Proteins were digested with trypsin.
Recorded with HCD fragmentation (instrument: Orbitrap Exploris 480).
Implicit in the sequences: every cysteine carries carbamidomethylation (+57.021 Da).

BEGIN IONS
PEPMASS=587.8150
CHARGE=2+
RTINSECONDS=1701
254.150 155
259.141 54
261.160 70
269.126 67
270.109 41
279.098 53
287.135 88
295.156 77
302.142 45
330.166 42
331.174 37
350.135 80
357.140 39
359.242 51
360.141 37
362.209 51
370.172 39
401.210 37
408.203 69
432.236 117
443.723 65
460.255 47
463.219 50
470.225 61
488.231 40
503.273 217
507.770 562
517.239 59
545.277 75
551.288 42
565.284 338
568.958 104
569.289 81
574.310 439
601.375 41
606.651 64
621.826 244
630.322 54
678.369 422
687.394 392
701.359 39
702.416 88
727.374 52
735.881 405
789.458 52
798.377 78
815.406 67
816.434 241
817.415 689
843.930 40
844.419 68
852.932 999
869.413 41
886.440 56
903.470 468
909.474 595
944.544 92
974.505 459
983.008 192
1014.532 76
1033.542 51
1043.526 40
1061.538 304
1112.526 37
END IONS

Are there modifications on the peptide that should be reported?
No.

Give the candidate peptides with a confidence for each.
LSASELAAWAR (99%)

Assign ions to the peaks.
432.236 → y3
503.273 → y4
574.310 → y5
687.394 → y6
816.434 → y7
903.470 → y8
974.505 → y9
1061.538 → y10
488.231 → b5
886.440 → y8-NH3
443.723 → y8-NH3^2+
1043.526 → y10-H2O
254.150 → b3-H2O
470.225 → b5-H2O
330.166 → internal-SEL

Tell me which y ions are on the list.
y3, y4, y5, y6, y7, y8, y9 and y10.